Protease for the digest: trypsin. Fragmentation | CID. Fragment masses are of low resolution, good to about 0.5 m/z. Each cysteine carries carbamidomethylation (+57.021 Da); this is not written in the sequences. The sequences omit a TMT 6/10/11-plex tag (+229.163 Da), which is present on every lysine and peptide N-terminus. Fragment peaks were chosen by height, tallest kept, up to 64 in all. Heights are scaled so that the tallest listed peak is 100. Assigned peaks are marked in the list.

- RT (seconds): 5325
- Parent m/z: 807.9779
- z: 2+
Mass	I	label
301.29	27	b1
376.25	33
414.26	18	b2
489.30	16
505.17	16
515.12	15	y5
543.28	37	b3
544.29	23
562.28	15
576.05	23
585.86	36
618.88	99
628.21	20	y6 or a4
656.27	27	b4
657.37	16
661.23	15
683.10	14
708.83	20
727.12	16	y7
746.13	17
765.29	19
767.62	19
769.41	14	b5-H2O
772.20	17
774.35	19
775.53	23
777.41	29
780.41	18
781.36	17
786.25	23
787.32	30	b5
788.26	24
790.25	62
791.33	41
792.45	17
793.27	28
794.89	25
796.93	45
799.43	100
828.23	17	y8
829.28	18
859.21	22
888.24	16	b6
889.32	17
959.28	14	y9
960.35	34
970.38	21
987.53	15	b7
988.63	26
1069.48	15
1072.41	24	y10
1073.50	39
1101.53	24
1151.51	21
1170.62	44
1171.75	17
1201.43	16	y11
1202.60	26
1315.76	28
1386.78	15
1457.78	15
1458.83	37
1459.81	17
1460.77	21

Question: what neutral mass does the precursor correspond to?
That works out to 1613.941 Da: (m/z − 1.00728) × 2.

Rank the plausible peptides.
ALELMTVLVGSPR - near certain, 99%

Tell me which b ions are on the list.
b1, b2, b3, b4, b5, b6 and b7.

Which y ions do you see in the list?
y5, y7, y8, y9, y10 and y11.

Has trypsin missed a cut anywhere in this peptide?
No missed sites.